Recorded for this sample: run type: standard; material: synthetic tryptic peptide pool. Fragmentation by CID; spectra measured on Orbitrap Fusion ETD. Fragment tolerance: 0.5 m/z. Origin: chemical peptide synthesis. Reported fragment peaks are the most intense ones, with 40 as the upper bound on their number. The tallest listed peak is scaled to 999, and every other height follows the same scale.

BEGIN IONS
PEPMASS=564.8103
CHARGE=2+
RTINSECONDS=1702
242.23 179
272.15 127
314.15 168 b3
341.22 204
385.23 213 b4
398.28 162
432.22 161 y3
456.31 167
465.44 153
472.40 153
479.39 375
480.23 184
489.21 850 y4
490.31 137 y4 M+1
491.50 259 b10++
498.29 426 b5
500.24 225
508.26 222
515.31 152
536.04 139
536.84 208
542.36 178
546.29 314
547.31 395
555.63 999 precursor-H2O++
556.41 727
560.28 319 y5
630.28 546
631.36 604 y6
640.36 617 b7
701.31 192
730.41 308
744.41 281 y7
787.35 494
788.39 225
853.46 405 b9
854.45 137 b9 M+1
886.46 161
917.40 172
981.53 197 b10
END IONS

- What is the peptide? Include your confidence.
  AELALAAGRQE (99%)

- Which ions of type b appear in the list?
  b3, b4, b5, b7, b9 and b10.

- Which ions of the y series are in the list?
  y3, y4, y5, y6 and y7.